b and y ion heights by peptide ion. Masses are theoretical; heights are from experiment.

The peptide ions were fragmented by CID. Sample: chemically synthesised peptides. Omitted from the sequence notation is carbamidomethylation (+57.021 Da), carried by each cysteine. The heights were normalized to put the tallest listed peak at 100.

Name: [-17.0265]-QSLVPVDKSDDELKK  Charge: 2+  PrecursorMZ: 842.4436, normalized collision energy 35
275.208 1 y2
312.155 7 b3
388.292 3 y3
411.224 4 b4
517.334 9 y4
539.275 3 y9++
632.361 11 y5
637.335 100 y11++
686.870 5 y12++
747.388 3 y6
834.420 3 y7
962.515 20 y8
1052.526 9 b10
1077.542 15 y9
1167.553 12 b11
1176.611 3 y10
1273.663 52 y11
1296.595 2 b12
1409.679 1 b13
1537.774 6 b14

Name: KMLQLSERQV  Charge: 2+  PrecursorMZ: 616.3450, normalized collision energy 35
246.145 4 y2
260.143 7 b2
373.227 23 b3
402.246 26 y3
430.235 2 y7++
486.777 7 y8++
493.776 14 b8++
501.285 11 b4
531.289 19 y4
552.298 9 y9++
557.805 56 b9++
701.401 5 b6
731.405 79 y6
830.444 14 b7
859.463 61 y7
972.547 100 y8
986.545 14 b8
1103.588 72 y9
1114.604 4 b9

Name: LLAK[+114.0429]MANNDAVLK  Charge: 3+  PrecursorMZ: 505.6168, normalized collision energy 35
227.175 9 b2
260.197 1 y2
298.213 1 b3
371.718 2 b6++
387.211 1 y7++
422.730 1 y8++
430.302 1 y4
488.250 3 y9++
545.329 1 y5
609.319 3 y10++
628.327 1 b11++
644.838 100 y11++
659.372 2 y6
671.391 1 b5
701.380 7 y12++
773.415 3 y7
844.452 1 y8
975.493 1 y9